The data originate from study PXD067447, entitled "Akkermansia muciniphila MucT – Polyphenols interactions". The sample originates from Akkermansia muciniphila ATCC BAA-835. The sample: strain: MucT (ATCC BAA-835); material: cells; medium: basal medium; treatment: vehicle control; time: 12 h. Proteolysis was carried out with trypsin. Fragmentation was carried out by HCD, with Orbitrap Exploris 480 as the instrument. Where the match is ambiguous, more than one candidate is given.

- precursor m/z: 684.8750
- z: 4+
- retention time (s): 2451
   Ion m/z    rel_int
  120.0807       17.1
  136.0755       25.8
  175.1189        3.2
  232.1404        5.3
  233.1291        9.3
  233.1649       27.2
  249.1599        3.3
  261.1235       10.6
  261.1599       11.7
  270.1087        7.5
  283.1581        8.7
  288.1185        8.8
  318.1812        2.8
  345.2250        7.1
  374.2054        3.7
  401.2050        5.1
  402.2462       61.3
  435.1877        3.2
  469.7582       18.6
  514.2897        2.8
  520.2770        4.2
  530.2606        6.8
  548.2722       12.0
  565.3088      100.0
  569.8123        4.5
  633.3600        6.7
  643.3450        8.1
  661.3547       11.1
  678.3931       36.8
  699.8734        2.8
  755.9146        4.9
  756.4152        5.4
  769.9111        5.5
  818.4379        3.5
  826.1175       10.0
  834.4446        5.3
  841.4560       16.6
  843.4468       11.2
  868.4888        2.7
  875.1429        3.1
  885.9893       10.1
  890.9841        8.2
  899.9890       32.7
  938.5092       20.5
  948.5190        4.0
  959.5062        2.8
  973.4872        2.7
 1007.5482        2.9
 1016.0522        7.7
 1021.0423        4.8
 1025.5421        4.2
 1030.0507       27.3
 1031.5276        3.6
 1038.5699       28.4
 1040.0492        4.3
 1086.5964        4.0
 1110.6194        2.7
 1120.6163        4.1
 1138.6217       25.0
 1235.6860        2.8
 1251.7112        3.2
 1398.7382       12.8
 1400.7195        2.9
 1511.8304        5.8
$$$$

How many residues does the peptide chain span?
Residue count: 24.

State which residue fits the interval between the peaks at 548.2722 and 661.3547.
Peak-to-peak difference 113.0825; matches leucine or isoleucine (L/I), residue mass 113.0841.

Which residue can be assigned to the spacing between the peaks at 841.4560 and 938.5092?
A residue mass of 97.0528, that of proline (P), matches the observed gap of 97.0532.

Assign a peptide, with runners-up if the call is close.
#1 LFGTEIPNEKRIEASLPYIYGIGR (prob. 0.99)

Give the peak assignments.
F immonium 120.0807; Y immonium 136.0755; y1 175.1189; y2 232.1404; int PY-CO 233.1291; a2 233.1649; int PY 261.1235; b2 261.1599; int GTE-H2O 270.1087; y5++ 283.1581; int GTE 288.1185; b3 318.1812; y3 345.2250; int LPY 374.2054; int GTEI 401.2050; y4 402.2462; int FGTE 435.1877; y8++ 469.7582; a5 520.2770; b5-H2O 530.2606; b5 548.2722; y5 565.3088; y10++ 569.8123; a6 633.3600; b11++ 643.3450; b6 661.3547; y6 678.3931; y22+++ 826.1175; b15-H2O++ 834.4446; y7 841.4560; b15++ 843.4468; y15++ 868.4888; b16-H2O++ 890.9841; b16++ 899.9890; y8 938.5092; b17++ 948.5190; b18-H2O++ 1021.0423; b18++ 1030.0507; y18++ 1038.5699; b19++ 1086.5964; y10-H2O 1120.6163; y10 1138.6217

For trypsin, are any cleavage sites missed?
2 skipped, after K10 and R11.

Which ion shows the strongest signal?
m/z 565.3088: y5, the last 5 residues (YGIGR), charge 1+.

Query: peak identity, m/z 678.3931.
The ion y6 accounts for m/z 678.3931: the last 6 residues (IYGIGR), charge 1+.

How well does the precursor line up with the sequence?
Theory gives m/z 684.8734; the error is then +2.3 ppm.